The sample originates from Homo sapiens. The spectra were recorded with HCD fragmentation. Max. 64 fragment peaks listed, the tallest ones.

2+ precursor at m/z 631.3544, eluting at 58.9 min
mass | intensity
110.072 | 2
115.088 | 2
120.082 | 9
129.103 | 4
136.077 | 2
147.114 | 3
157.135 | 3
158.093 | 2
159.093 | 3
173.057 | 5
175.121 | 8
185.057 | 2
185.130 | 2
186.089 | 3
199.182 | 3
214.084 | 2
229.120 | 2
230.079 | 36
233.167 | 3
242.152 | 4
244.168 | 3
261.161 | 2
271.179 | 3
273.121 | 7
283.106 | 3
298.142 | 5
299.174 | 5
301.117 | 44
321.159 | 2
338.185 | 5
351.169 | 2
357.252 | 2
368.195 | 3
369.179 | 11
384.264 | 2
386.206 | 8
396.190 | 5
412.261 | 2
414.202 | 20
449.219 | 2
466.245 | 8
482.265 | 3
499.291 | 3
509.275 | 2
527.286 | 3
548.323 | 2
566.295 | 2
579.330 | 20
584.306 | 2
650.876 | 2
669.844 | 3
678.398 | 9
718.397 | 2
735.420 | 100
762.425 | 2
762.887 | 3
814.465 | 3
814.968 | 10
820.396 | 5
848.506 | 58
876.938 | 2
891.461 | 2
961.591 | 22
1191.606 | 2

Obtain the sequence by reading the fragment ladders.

Precursor (2+) at m/z 631.3544: neutral mass 1260.694 Da.

y ions read from the C-terminal end; the starting point is water plus a proton (19.018):
y1 175.121: +156.103 = R
y2 338.185: +163.064 = Y
y3 466.245: +128.060 = Q
y4 579.330: +113.085 = L/I
y5 678.398: +99.068 = V
y6 735.420: +57.022 = G
y7 848.506: +113.086 = L/I
y8 961.591: +113.085 = L/I
Step from the final y ion to the whole peptide (MH+): 300.11 = a gap that fits H + Y, or N + W (order open)

b series from the N-terminal end, starting value H+ (1.007):
b2 173.057: +172.050 = a gap that fits D + G (order open)
b3 230.079: +57.022 = G
b4 301.117: +71.038 = A
b5 414.202: +113.085 = L/I
b6 527.286: +113.084 = L/I
b7 584.306: +57.020 = G

So far the sequence reads [172.050 Da]GALLGVLQYR, with masses in place of the unread parts. L is written for L/I.

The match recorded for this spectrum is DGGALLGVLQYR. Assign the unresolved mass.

- DG: calculated 172.048, observed 172.050
The peptide's calculated mass is 1260.683 Da.

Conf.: almost certain
Peak annotations:
136.077: imm. Y
157.135: internal AL-28
158.093: y_1-17
173.057: b_2
175.121: y_1
185.130: internal AL
186.089: internal GGA
230.079: b_3
242.152: internal LQ
273.121: a_4
283.106: b_4-18
299.174: internal GGAL
301.117: b_4
321.159: y_2-17
338.185: y_2
386.206: a_5
396.190: b_5-18
414.202: b_5
449.219: y_3-17
466.245: y_3
499.291: a_6
509.275: b_6-18
527.286: b_6
566.295: b_7-18
579.330: y_4
584.306: b_7
678.398: y_5
718.397: y_6-17
735.420: y_6
848.506: y_7
961.591: y_8